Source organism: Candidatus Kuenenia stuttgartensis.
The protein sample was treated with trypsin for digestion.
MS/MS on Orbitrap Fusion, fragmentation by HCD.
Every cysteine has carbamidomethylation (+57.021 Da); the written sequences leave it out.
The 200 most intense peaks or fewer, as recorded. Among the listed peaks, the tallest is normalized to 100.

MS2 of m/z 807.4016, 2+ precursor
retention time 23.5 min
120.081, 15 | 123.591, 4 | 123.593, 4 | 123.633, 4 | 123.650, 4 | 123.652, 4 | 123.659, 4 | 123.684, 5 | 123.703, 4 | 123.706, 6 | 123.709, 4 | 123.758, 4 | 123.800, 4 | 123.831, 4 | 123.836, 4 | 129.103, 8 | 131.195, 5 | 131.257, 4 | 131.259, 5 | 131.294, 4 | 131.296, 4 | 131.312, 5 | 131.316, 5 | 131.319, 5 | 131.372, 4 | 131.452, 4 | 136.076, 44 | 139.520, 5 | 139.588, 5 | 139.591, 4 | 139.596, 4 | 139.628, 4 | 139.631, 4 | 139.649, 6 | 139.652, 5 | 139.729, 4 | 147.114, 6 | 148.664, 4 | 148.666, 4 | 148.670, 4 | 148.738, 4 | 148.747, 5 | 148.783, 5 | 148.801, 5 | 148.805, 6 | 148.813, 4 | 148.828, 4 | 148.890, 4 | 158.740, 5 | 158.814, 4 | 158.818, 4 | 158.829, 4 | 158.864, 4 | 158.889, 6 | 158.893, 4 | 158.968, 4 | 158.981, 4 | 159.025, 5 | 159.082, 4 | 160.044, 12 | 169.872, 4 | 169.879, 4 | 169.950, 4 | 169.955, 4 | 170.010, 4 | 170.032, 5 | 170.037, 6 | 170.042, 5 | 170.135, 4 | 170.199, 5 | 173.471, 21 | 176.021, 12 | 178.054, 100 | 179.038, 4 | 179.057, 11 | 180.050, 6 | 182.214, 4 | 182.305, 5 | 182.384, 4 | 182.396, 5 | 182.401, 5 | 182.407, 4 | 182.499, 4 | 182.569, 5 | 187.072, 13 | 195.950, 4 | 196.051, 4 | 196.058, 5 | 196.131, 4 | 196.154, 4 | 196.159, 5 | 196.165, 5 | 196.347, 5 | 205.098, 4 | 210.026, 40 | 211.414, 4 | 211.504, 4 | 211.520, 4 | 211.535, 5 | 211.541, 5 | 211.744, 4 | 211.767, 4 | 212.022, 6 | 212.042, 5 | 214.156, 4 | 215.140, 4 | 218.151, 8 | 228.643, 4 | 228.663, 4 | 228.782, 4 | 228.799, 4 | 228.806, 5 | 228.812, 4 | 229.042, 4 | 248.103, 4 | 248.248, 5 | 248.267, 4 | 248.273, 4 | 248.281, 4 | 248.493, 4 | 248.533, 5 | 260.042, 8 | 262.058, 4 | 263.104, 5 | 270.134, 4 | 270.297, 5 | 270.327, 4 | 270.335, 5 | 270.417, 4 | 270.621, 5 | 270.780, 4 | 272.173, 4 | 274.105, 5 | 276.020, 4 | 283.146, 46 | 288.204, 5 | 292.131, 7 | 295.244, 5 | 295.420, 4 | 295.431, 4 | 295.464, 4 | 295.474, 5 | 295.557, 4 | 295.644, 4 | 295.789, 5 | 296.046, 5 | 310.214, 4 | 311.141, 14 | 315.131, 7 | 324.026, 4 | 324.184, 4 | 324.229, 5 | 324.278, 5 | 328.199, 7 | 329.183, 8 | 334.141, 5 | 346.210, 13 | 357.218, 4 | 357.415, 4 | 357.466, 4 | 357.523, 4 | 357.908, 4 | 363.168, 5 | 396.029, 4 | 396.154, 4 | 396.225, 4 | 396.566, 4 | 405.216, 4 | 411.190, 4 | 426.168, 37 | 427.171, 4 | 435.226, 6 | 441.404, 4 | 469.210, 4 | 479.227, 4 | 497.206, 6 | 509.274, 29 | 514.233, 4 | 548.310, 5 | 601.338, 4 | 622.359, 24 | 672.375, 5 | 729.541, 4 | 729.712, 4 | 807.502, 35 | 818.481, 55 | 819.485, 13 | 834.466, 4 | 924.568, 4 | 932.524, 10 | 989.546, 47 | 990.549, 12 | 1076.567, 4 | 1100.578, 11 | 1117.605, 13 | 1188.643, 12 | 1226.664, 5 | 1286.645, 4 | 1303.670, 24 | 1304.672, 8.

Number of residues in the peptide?
Length: 14 residues.

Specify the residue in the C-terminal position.
Lysine (K).

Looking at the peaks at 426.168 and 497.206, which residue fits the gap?
They sit 71.038 apart, and that matches alanine (A) (residue mass 71.037).

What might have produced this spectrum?
YFDAQGNPVLYQAK, confident, 99%

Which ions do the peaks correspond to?
147.114 y1; 218.151 y2; 346.210 y3; 509.274 y4; 622.359 y5; 818.481 y7; 932.524 y8; 989.546 y9; 1117.605 y10; 1188.643 y11; 1303.670 y12; 311.141 b2; 426.168 b3; 497.206 b4; 129.103 y1-H2O; 328.199 y3-H2O; 329.183 y3-NH3; 1100.578 y10-NH3; 1286.645 y12-NH3; 283.146 a2; 469.210 a4; 187.072 internal DA; 263.104 internal FD; 292.131 internal YQ; 310.214 internal PVL; 315.131 internal DAQ; 334.141 internal FDA; 363.168 internal YQA; 405.216 internal LYQ; 601.338 internal PVLYQ; 672.375 internal PVLYQA; 120.081 imm(F); 136.076 imm(Y); 427.171 b3 13C; 819.485 y7 13C; 990.549 y9 13C; 1304.672 y12 13C

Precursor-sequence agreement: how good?
The m/z calculates to 807.4016, so the error is +0.1 ppm.

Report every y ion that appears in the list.
y1, y2, y3, y4, y5, y7, y8, y9, y10, y11 and y12.

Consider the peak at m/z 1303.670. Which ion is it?
m/z 1303.670 is y12: the last 12 residues (DAQGNPVLYQAK), charge 1+.

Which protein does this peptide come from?
4Fe-4S ferredoxin-type domain-containing protein (kustc1191, Q1PXI3, Kuenenia stuttgartiensis), residues 96 to 109; it is shared, with other genes numbering 1.